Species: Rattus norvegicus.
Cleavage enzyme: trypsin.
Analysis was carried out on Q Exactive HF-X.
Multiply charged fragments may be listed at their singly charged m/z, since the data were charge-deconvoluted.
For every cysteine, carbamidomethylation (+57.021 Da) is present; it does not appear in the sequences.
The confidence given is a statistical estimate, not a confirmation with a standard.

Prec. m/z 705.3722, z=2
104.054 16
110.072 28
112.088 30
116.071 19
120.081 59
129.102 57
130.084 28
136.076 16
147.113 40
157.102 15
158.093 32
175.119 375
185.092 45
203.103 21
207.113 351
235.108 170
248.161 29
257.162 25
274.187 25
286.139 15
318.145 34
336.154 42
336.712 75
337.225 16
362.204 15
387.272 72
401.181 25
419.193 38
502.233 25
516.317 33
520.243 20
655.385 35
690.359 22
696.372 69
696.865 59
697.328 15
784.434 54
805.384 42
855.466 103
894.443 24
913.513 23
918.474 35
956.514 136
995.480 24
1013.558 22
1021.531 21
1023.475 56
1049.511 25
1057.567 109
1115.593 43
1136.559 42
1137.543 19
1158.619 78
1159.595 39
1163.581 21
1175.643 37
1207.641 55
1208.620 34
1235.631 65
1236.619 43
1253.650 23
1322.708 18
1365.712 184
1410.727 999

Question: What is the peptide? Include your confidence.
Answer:
#1 SFTTTAEREIVR (very strong, 99%)

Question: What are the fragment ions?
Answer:
m/z 175.119: y1
m/z 274.187: y2
m/z 387.272: y3
m/z 516.317: y4
m/z 1175.643: y10
m/z 1322.708: y11
m/z 235.108: b2
m/z 336.154: b3
m/z 1023.475: b9
m/z 1136.559: b10
m/z 1235.631: b11
m/z 158.093: y1-17
m/z 257.162: y2-17
m/z 655.385: y5-17
m/z 784.434: y6-17
m/z 855.466: y7-17
m/z 956.514: y8-17
m/z 1057.567: y9-17
m/z 1158.619: y10-17
m/z 318.145: b3-18
m/z 419.193: b4-18
m/z 520.243: b5-18
m/z 207.113: a2
m/z 995.480: a9
m/z 1207.641: a11
m/z 696.372: parent-18^2
m/z 696.865: parent-17^2
m/z 185.092: int. TT-18
m/z 203.103: int. TT
m/z 112.088: imm R-17
m/z 120.081: imm F